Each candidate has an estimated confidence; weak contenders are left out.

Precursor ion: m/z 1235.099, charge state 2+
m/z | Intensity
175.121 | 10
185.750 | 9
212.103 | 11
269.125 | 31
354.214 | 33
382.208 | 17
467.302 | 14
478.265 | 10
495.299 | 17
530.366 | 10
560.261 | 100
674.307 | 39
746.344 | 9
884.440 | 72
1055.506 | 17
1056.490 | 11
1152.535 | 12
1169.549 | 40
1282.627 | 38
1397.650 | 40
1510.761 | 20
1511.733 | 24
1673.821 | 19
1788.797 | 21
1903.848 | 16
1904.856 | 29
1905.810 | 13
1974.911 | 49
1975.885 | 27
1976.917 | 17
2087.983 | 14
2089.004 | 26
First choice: GPNILADDYLDINGNPINPQC(+57.02)R
How sure: near certain
Alternatives: none found
Mods: carbamidomethylation on C21 | Share of listed intensity explained: 78% | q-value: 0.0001 | Measured neutral mass: 2468.183 Da
Explained peaks: 560.261 y4; 884.440 y7; 1974.911 y17; 1397.650 y12; 1169.549 y10; 674.307 y5; 1282.627 y11; 354.214 a4; 269.125 b3; 1904.856 y16 M+1; 1510.761 y13; 1673.821 y14; 495.299 b5; 1055.506 y9; 382.208 b4; 1903.848 y16; 2087.983 y18; 1152.535 y10-NH3; 212.103 internal PN; 478.265 b5-NH3; 175.121 y1

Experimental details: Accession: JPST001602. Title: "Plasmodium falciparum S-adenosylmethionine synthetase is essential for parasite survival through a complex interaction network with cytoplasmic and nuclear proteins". Sample details: organism: Plasmodium falciparum; strain: NF54; extract: streptavidin pull-down of biotinylated proteins; method: nanoLC-MS/MS Orbitrap Exploris 480 DDA positive mode. Protease: trypsin. Fragmented by HCD.